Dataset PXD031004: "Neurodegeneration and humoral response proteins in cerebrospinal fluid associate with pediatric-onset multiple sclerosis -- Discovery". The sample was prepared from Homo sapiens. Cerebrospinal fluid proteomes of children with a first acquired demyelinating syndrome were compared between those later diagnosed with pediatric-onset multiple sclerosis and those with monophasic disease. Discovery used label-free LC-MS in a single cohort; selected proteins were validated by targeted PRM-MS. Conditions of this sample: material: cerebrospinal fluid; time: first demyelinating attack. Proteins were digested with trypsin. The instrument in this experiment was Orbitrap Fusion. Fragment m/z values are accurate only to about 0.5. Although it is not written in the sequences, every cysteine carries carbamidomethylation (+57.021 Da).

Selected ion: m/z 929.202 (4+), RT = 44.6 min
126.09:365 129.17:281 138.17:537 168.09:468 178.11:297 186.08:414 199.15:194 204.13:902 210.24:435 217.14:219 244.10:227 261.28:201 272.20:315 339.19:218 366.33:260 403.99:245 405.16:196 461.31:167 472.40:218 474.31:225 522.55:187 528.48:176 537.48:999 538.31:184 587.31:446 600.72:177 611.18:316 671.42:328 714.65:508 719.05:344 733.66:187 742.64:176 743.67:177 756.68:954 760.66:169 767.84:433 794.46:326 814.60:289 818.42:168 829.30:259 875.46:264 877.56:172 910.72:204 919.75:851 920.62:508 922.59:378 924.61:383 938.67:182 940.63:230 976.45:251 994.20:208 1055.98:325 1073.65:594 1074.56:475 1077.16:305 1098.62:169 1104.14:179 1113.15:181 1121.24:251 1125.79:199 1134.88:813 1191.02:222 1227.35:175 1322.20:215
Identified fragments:
| m/z | ion |
|---|---|
| 474.31 | y4 |
| 875.46 | y8 |
| 976.45 | y9 +T |
| 1073.65 | y10 +P |
| 537.48 | y10++ |
| 472.40 | b5 |
| 719.05 | b20+++ |
| 1134.88 | b21++ +L |
| 1191.02 | b22++ +L |
| 794.46 | b22+++ |
| 1125.79 | b21-H2O++ |
| 244.10 | a3 |
| 272.20 | y2 or b3 |
| 1074.56 | y10 isotope |
Putative peptide: TGLEAISNHKETEEKTVSEALLMEPTDDGNTTPR, probability 0.90
Formula: C154H253N43O61S | Calculated mass: 3712.7738 Da | Matched intensity: 26% | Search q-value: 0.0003 | Taxon: Homo sapiens | Order taken from the database: T1-A5, I6-A20, M23-E24, D27-N30, T31-R34